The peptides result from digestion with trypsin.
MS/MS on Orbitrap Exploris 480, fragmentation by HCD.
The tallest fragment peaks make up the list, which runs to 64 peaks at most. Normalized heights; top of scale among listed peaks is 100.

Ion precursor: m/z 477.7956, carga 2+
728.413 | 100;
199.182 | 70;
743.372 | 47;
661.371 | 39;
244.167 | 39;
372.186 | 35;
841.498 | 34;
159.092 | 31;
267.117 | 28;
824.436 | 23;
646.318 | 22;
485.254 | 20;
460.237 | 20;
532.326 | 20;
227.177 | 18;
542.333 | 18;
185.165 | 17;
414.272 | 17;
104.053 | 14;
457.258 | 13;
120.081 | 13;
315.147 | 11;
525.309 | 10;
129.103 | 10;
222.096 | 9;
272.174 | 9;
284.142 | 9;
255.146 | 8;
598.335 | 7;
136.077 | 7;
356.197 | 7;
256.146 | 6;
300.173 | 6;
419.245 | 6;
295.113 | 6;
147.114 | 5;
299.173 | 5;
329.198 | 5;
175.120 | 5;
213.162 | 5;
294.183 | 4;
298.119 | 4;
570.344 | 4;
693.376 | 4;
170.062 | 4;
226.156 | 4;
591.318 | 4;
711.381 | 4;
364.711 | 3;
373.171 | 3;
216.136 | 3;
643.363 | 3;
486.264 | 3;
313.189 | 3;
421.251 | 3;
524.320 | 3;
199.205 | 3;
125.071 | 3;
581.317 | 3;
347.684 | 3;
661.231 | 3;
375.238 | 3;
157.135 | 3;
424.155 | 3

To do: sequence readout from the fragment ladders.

Precursor record: m/z 477.7956 | charge 2+ | neutral mass 953.577 Da.

The y-ion series, read from the C-terminus, with a start of 19.018 (water plus a proton):
y1 147.114: +128.096 = K
y2 244.167: +97.053 = P
y4 414.272: +170.105 = tentatively A + V, or G + L/I, order unknown
y5 542.333: +128.061 = Q
y6 728.413: +186.080 = W
y7 841.498: +113.085 = L/I
The last y ion falls 113.09 short of MH+, which corresponds to L/I

Series: b; read from: N-terminus; start: a proton (1.007):
b2 227.177: +226.170 = a mass that would fit L/I + L/I
b(n) 598.335: +371.158 = a gap, not read here
Step from the last b ion to MH+ less water: 338.24 = a gap, not read here

Given the precursor mass, the b ion at 598.335 and the y ion at 414.272 break bonds that are 57.02 apart: G
Given the precursor mass, the b ion at 598.335 and the y ion at 244.167 break bonds that are 113.09 apart: L/I

So the match is ILWQGLPK, and its mass works out to 953.570 Da. Note that the steps do not separate L from I.

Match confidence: secure, 99%
Fragment assignments: y6 728.413; a2 199.182; y2 244.167; y7 841.498; W immonium 159.092; int. LWQG 485.254; b2 227.177; y5 542.333; y4 414.272; int. WQ 315.147; y5-17 525.309; y1-18 129.103; b5 598.335; y6-17(2+) 356.197; int. LW 300.173; y1 147.114; int. QGL 299.173; a5 570.344; y2-18 226.156; y6-17 711.381; y6(2+) 364.711; y7(2+) 421.251; b5-17 581.317
Probably mixed in: MYELFPR/2 at m/z 478.24, with y1 175.120; y2 272.174; b2 295.113; y3 419.245; b3 424.155; y4 532.326; y5 661.371; y6 824.436